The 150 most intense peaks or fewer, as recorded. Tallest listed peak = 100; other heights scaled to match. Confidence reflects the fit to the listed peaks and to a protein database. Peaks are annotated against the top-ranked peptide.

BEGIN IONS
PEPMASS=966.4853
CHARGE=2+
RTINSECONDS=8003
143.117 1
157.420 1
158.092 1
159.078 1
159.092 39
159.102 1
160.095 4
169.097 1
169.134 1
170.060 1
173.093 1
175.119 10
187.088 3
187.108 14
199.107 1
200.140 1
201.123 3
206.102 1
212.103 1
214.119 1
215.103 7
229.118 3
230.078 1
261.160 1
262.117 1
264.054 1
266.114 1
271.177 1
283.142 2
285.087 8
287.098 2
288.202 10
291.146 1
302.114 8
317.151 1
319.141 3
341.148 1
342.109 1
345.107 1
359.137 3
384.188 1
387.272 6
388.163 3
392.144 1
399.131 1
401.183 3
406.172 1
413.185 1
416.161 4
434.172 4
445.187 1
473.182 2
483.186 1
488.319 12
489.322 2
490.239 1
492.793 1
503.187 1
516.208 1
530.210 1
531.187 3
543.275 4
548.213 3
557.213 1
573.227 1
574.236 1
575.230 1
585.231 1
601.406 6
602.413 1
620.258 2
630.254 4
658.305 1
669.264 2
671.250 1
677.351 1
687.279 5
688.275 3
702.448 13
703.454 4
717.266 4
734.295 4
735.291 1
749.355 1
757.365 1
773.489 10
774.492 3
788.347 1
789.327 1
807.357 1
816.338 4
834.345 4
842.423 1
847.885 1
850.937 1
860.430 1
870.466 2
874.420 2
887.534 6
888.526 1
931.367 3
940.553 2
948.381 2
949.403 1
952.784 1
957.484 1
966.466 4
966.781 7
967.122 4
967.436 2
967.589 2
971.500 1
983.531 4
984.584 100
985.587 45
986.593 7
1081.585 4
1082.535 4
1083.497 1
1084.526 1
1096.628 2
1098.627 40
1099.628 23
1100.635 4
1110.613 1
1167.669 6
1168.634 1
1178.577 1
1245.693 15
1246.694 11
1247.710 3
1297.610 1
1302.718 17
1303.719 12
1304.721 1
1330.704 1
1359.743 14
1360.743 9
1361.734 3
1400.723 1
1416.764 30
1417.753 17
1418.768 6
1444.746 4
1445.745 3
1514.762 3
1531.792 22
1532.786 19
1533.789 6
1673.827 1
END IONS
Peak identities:
158.092	y1-NH3
159.092	immonium W
160.095	immonium W isotope
173.093	internal AT
175.119	y1
187.108	a2
201.123	internal TV
212.103	internal NP
215.103	b2
230.078	internal DGG
262.117	internal FN
271.177	y2-NH3
283.142	internal PNA
287.098	internal DGGG
288.202	y2
302.114	internal WD
319.141	internal GFN
359.137	internal WDG
384.188	internal PNAT
387.272	y3
401.183	b3
488.319	y4
489.322	y4 isotope
492.793	y9++
516.208	b4
573.227	b5
601.406	y5
602.413	y5 isotope
630.254	b6
669.264	b7-H2O
687.279	b7
702.448	y6
703.454	y6 isotope
773.489	y7
774.492	y7 isotope
816.338	b8-H2O
834.345	b8
850.937	y16-NH3++
887.534	y8
931.367	b9-NH3
948.381	b9
957.484	p-H2O++
984.584	y9
985.587	y9 isotope
986.593	y9 2nd isotope
1081.585	y10-NH3
1098.627	y10
1099.628	y10 isotope
1100.635	y10 2nd isotope
1245.693	y11
1246.694	y11 isotope
1302.718	y12
1303.719	y12 isotope
1304.721	y12 2nd isotope
1359.743	y13
1360.743	y13 isotope
1416.764	y14
1514.762	y15-NH3
1531.792	y15
1532.786	y15 isotope
1533.789	y15 2nd isotope
Sequence: DVWDGGGFNPNATLTVLR
Match confidence: 0.99
Alternatives: none
Modifications: none
Molecular formula: C86H130N24O27
Calculated monoisotopic mass: 1930.9537 Da
Precursor mass error: +1.2 ppm
Share of listed intensity explained: 76%
Backbone bonds with an ion: 16 of 17
Order not shown by the fragments: D1-V2

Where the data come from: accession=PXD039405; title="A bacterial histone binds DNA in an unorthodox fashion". enzyme=trypsin. Fragment ions were generated by HCD.